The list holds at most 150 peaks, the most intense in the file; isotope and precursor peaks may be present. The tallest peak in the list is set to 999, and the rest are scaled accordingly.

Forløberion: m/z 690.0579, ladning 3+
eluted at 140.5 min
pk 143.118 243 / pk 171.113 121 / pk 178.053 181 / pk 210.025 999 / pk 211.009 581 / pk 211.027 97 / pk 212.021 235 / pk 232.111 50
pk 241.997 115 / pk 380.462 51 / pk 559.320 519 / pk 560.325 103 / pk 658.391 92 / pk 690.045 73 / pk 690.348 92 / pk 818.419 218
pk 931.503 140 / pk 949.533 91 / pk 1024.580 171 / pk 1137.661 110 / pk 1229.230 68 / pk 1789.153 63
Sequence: GLGDALDRLLLLC(cam)VPLSSR (high)
Mods: carbamidomethylation on C13 | Chemical formula: C90H158N26O27S | Theoretical neutral mass: 2067.1510 Da | Precursor mass error: +0.4 ppm | Taxon: Leishmania tarentolae | Observed mass: 2067.152 Da | Residues the ladder does not order: G1-L2, G3-L10, P15-R19
Fragment annotation: 559.320 y5; 143.118 a2; 818.419 y7; 1024.580 b10; 931.503 y8; 171.113 b2; 1137.661 b11; 560.325 y5 iso1; 658.391 y6; 949.533 y17 2+

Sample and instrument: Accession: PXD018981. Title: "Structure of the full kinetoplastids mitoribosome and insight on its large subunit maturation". Species in the dataset: Leishmania tarentolae and Trypanosoma cruzi cruzi. Cryo-EM study of mitoribosomes purified from the kinetoplastid parasites Leishmania tarentolae and Trypanosoma cruzi. Proteomics of the purified mitoribosome samples identifies their protein composition. The two species are analysed separately, without a treatment comparison. Digested with trypsin. The instrument in this experiment was Q Exactive.